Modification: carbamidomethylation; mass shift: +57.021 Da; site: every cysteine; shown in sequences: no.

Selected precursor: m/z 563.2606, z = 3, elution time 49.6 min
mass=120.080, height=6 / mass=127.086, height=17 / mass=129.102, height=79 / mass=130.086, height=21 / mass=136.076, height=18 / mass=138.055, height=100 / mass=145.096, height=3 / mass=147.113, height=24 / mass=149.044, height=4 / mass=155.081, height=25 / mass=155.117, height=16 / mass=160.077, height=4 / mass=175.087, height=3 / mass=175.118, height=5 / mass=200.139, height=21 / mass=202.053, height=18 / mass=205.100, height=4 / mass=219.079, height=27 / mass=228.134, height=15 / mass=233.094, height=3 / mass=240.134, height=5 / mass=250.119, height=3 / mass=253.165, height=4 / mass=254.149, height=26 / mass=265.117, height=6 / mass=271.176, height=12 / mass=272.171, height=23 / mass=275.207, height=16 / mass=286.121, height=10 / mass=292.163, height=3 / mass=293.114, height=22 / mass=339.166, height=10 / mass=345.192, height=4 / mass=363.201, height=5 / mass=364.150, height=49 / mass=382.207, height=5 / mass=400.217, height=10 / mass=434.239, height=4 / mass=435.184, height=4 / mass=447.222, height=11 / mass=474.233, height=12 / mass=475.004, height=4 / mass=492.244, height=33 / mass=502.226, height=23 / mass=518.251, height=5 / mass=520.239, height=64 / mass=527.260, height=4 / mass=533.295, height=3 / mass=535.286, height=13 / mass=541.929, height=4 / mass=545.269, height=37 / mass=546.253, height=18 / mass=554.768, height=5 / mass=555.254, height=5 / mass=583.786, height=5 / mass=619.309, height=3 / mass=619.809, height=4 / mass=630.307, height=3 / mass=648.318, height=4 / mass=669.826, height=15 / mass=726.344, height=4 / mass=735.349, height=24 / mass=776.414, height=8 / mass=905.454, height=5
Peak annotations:
  147.113 y1 +K
  275.207 y2 +K
  533.295 y4 +EE
  648.318 y5 +D
  776.414 y6 +K
  905.454 y7 +E
  583.786 y9^2+ +NF
  619.309 y10^2+ +A
  669.826 y11^2+ +T
  735.349 y12^2+ +M
  219.079 b2 +AM(ox)
  129.102 y1-H2O
  130.086 y1-NH3
  630.307 y5-H2O
  518.251 y8-NH3^2+
  726.344 y12-H2O^2+
  155.081 b2-CH4SO
  286.121 b3-CH4SO
  541.929 precursor-CH4SO^3+
  120.080 imm. F
  619.809 y10^2+ iso1
Potential peptides:
1. AM(ox)MTANFEKDEEKK (confidence 0.99)
Modifications: oxidation on M2
Formula: C70H114N18O26S2
Theoretical neutral mass: 1686.7593 Da
Mass error: +0.4 ppm
Protein: Uncharacterized protein (TRIADDRAFT_64073, B3S2F6)
Residues: 103-116
Residues whose order the peaks leave open: A1-M2, N6-F7

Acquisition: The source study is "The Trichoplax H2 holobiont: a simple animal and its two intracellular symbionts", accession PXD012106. The sample was taken from Trichoplax sp. H2. The sample: material: whole animals. For digestion, trypsin was used. Mass spectrometer Q Exactive, fragmentation HCD.